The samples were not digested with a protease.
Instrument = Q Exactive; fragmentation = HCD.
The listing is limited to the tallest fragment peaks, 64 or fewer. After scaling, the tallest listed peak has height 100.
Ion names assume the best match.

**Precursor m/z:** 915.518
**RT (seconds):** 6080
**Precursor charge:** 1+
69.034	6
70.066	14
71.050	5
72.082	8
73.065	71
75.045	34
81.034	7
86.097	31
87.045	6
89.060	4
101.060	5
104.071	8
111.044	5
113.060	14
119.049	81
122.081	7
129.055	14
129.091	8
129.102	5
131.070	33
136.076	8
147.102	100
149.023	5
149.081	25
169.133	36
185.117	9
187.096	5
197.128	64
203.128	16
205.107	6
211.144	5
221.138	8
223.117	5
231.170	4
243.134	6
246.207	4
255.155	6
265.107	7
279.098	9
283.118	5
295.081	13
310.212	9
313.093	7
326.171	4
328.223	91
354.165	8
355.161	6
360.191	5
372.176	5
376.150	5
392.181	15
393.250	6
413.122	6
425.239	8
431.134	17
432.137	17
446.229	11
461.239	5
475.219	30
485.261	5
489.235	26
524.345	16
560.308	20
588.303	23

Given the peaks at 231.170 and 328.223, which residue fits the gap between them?
That is a gap of 97.053, so it matches proline (P) (residue mass 97.053).

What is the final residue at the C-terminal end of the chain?
L/I, leucine or isoleucine.

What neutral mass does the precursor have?
914.511 Da, which is the difference m/z − 1.00728 multiplied by 1.

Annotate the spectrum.
70.066	immonium P
72.082	immonium V
86.097	immonium L/I
136.076	immonium Y
231.170	y2
279.098	b2
310.212	y3-H2O
326.171	internal-DLP
328.223	y3
392.181	b3
393.250	internal-PVPV
425.239	internal-DLPV
461.239	a4
489.235	b4
524.345	y5
560.308	a5
588.303	b5

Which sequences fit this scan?
* YDLPVPVI, probability 99%

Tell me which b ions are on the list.
b2, b3, b4 and b5.

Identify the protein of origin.
Dihydroxyacetone phosphate acyltransferase (GNPAT, O15228), residues 178 to 185.

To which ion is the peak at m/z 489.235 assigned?
At m/z 489.235: b4, corresponding to the first 4 residues (YDLP), charge 1+.